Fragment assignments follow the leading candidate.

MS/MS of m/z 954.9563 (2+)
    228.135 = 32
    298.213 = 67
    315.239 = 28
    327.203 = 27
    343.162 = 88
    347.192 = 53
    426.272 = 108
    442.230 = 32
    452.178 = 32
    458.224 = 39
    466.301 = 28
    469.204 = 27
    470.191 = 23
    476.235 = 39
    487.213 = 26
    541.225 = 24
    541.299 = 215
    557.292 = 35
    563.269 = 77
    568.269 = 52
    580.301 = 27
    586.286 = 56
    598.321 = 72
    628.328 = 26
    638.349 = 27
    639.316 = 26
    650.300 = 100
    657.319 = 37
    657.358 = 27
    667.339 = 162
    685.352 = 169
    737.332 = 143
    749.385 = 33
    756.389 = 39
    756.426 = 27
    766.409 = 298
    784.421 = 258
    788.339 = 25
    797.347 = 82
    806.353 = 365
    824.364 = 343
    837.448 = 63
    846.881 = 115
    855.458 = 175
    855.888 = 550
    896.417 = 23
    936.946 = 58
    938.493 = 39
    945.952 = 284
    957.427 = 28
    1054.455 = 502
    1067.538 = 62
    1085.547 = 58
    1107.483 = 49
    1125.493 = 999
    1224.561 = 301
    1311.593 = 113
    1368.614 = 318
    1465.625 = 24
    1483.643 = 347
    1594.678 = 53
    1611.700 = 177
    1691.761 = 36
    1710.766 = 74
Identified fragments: 228.14 (int. VQ), 298.21 (b3), 327.20 (int. VVQ), 343.16 (int. VQD), 347.19 (y3), 426.27 (b4), 442.23 (int. VVQD), 458.22 (y4-H2O), 476.24 (y4), 541.30 (b5), 563.27 (y5), 598.32 (b6), 650.30 (y6), 657.36 (a7), 667.34 (b7-H2O), 685.35 (b7), 737.33 (y7), 756.43 (a8), 766.41 (b8-H2O), 784.42 (b8), 797.35 (y16-H2O++), 806.35 (y16++), 824.36 (y8), 837.45 (b9-H2O), 846.88 (y17-H2O++), 855.46 (b9), 855.89 (y17++), 896.42 (y18-H2O++), 938.49 (b10-H2O), 945.95 (parent-H2O++), 1054.46 (y10), 1067.54 (b11-H2O), 1085.55 (b11), 1107.48 (y11-H2O), 1125.49 (y11), 1224.56 (y12), 1311.59 (y13), 1368.61 (y14), 1465.63 (y15-H2O), 1483.64 (y15), 1594.68 (y16-NH3), 1611.70 (y16), 1691.76 (b17), 1710.77 (y17)
Likeliest peptide: VVVQDGSVATESSSSEEAK
P(correct): 99%
Mods: none
Chemical formula: C77H129N21O35
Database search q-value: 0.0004
Neutral mass: 1907.898 Da
Stretches of unproven order: T10-E11, A18-K19

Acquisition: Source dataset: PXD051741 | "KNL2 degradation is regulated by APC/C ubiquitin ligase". organism=Arabidopsis thaliana. GS-tagged KNL2 was affinity-purified on IgG magnetic beads from PSB-D cell extracts, separated by SDS-PAGE, and the gel lanes were sliced and digested in-gel with trypsin. Peptides were run on a C18 nanoLC coupled to a maXis plus UHR-QTOF with DDA and CID. Sample details: extract: IgG bead affinity purification, in-gel tryptic digest. The protease here was trypsin. Analysis was carried out on maXis.